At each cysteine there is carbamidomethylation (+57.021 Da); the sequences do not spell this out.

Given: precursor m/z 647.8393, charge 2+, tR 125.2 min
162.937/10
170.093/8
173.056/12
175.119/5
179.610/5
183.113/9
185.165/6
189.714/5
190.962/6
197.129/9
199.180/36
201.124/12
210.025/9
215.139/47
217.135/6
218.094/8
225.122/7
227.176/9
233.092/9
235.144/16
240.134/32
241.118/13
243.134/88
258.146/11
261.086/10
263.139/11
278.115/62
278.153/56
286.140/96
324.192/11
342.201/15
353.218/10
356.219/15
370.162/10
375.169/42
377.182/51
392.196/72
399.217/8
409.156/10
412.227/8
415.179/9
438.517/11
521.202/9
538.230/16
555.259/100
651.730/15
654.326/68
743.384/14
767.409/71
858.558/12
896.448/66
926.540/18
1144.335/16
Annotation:
173.056 b2
199.180 internal LL-CO
215.139 internal LE-CO
225.122 internal LE-H2O
227.176 internal LL
235.144 internal VY-CO
243.134 internal LE
258.146 a3
263.139 internal VY
278.115 internal YN
278.153 y2
286.140 b3
342.201 internal DLL
356.219 internal LLE
375.169 y3-NH3
377.182 internal VYN
392.196 y3
399.217 b4
409.156 internal YNM
538.230 y4-NH3
555.259 y4
654.326 y5
767.409 y6
896.448 y7
Plausible peptides:
1) GDLLEIVYNMK, probability 0.99
PTMs: none | Chemical formula: C58H95N13O18S | Theoretical neutral mass: 1293.6639 Da | Mass error: +0.1 ppm | Matched intensity: 76% | Cleavages seen: 8 of 10 | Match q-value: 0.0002 | Neutral mass: 1293.664 Da

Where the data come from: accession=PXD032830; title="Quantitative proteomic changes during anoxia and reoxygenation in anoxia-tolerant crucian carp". Sample conditions: organism: Carassius carassius. The digestion used trypsin. For these measurements the instrument was Q Exactive.